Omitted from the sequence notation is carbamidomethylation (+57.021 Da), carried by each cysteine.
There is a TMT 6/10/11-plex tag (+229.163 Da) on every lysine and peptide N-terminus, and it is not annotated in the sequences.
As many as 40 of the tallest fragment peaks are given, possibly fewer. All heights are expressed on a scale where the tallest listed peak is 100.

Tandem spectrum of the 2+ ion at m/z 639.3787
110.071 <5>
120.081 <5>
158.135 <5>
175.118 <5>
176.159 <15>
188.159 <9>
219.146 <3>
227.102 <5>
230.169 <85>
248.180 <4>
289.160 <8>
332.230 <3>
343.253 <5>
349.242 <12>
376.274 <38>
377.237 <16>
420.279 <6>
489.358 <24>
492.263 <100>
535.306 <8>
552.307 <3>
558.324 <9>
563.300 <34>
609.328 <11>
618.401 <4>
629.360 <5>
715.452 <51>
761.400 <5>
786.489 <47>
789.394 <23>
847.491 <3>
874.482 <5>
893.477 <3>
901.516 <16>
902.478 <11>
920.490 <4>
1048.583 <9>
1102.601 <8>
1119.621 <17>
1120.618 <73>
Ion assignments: 376.274 y1 +K | 489.358 y2 +I | 618.401 y3 +E | 715.452 y4 +P | 786.489 y5 +A | 901.516 y6 +D | 377.237 b1 +F | 492.263 b2 +D | 563.300 b3 +A | 789.394 b5 +PE | 902.478 b6 +I | 349.242 a1 | 535.306 a3 | 761.400 a5 | 874.482 a6 | 227.102 int. PE | 120.081 imm(F) | 230.169 whole tag
Matches:
- FDAPEIK, 0.99
Modified residues: only the fixed ones | Formula: C54[13C]8H98N10[15N]2O16 | Theoretical neutral mass: 1276.7433 Da | Precursor error: -0.3 ppm | Intensity explained: 70% | Backbone bonds with an ion: 6 of 6 | Source protein: Stress-70 protein, mitochondrial (NEMVEDRAFT_v1g86017, A7RLN7) | Taxon: Nematostella vectensis | Order not shown by the fragments: none

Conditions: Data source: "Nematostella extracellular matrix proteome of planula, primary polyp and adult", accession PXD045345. The sample analysed here came from Nematostella vectensis. Sample details: material: decellularized mesoglea (extracellular matrix). Peptides were produced with trypsin as the protease. Recorded on Q Exactive.